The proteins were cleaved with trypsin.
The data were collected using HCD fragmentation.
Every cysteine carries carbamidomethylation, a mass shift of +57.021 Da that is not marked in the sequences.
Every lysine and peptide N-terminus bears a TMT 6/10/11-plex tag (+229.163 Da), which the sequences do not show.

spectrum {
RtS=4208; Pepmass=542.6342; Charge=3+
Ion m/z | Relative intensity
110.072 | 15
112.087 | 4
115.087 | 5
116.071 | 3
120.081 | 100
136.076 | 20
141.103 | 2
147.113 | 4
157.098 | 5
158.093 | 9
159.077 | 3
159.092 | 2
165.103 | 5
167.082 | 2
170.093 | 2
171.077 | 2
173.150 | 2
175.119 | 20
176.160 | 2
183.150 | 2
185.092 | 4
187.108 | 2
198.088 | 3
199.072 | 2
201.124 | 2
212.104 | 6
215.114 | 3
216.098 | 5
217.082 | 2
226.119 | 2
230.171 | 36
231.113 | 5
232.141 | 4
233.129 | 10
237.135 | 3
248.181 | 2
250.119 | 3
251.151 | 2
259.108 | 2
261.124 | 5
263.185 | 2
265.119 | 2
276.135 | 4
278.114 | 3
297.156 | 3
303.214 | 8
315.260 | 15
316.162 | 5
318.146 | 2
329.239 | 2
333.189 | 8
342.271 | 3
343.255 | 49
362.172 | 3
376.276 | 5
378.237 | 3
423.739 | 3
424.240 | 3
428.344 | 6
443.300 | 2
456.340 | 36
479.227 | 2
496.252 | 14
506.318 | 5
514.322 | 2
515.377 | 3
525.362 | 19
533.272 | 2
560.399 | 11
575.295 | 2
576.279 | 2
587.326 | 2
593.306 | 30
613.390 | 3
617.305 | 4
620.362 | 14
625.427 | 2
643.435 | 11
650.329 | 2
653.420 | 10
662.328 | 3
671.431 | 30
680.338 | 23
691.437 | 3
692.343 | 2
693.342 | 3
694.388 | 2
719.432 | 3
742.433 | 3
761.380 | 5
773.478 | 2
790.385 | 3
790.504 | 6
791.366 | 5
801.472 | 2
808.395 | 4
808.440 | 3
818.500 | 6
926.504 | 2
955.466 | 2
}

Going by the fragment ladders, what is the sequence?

Precursor m/z 542.6342 at 3+ works out to 1624.881 Da neutral mass.

Stepping through the y ions from the C-terminus, beginning from water plus a proton (19.018):
y1 175.119: +156.101 = R
y2 232.141: +57.022 = G
y3 333.189: +101.048 = T
y4 496.252: +163.063 = Y
y5 593.306: +97.054 = P
y6 680.338: +87.032 = S
y7 808.395: +128.057 = Q
y8 955.466: +147.071 = F
From the final y ion to the whole peptide (MH+): 670.42 = a stretch that the mass alone does not identify

b ions in order from the N-terminus, measured from a proton (1.007):
b1 343.255: +342.248 = L/I with the terminal +229.16
b2 456.340: +113.085 = L/I
b4 671.431: +215.091 = possibly N + T, or Q + S
b5 818.500: +147.069 = F

These singly charged ions give only part of the sequence: LL{215.091}FQSPYTGR. Any L could be I.

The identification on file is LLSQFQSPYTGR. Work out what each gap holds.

SQ weighs 215.091, for the gap of 215.091.
Total: 1624.878 Da calculated, 1624.881 Da from the precursor.

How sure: 99%
Explained peaks:
112.087	immonium R-NH3
120.081	immonium F
136.076	immonium Y
157.098	int. SP-CO
158.093	y1-NH3
159.077	int. TG
167.082	int. SP-H2O
175.119	y1
185.092	int. SP
198.088	int. SQ-H2O
201.124	int. LS
215.114	y2-NH3
216.098	int. SQ
230.171	cleaved tag
232.141	y2
233.129	int. PY-CO
261.124	int. PY
265.119	int. YT
276.135	int. QF
297.156	y5++
315.260	a1
316.162	y3-NH3
333.189	y3
343.255	b1
362.172	int. PYT
428.344	a2
456.340	b2
479.227	y4-NH3
496.252	y4
515.377	a3
525.362	b3-H2O
575.295	y5-H2O
576.279	y5-NH3
593.306	y5
643.435	a4
653.420	b4-H2O
662.328	y6-H2O
671.431	b4
680.338	y6
790.385	y7-H2O
790.504	a5
791.366	y7-NH3
801.472	b5-NH3
808.395	y7
818.500	b5
955.466	y8